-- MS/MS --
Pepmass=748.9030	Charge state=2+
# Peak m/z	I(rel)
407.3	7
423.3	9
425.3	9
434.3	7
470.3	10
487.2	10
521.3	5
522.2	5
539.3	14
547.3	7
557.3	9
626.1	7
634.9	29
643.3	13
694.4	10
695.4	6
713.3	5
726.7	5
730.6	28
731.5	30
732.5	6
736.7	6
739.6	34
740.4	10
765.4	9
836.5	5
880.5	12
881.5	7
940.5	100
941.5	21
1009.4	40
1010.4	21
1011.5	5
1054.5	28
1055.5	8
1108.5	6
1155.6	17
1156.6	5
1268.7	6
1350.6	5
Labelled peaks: y3 423.3, y5 643.3, y8 940.5, y9 1054.5, y10 1155.6, y11 1268.7, y11 2+ 634.9, b5 557.3, b12 1350.6, b4-H2O 425.3, b5-H2O 539.3, b8-H2O 836.5, parent-H2O 2+ 739.6, y8 isotope 941.5, y9 isotope 1055.5, y10 isotope 1156.6
Interpretation: EVLTNPVTGYYIK (0.99)
Modifications: none
Precursor mass error: -0.5 ppm
Explained intensity: 54%
Order not shown by the fragments: E1-V2, P6-T8, G9-Y10, Y11-I12

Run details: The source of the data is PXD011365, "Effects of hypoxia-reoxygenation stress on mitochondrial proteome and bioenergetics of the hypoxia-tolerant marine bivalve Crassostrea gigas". This one is from Magallana gigas. Experimental condition: material: gill mitochondria; extract: phosphoprotein-enriched mitochondrial proteins. Digest: trypsin. Fragment m/z values are accurate only to about 0.5.